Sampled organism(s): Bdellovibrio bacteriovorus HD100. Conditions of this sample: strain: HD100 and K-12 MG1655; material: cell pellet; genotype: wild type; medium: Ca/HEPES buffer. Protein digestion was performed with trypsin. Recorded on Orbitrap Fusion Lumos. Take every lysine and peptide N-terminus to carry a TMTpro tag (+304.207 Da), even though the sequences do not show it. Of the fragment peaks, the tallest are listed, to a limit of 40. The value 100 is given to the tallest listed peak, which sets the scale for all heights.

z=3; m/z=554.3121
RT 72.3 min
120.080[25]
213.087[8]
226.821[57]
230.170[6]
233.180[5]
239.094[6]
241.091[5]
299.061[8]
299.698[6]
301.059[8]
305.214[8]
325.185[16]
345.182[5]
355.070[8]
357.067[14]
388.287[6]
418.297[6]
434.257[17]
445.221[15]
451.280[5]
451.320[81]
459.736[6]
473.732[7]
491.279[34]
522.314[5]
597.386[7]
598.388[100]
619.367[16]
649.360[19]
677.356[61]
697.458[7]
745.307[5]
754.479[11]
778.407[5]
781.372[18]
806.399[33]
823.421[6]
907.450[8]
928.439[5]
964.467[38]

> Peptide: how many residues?
It contains 9 residues.

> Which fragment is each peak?
120.080 -> F immonium, 299.698 -> y2++, 305.214 -> tag ion, 434.257 -> b1, 451.320 -> y1, 491.279 -> b2, 598.388 -> y2, 649.360 -> a3, 677.356 -> b3, 697.458 -> y3, 754.479 -> y4, 778.407 -> a4, 806.399 -> b4, 907.450 -> b5, 964.467 -> b6

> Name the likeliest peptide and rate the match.
EGWETGVFK
Probability: 0.99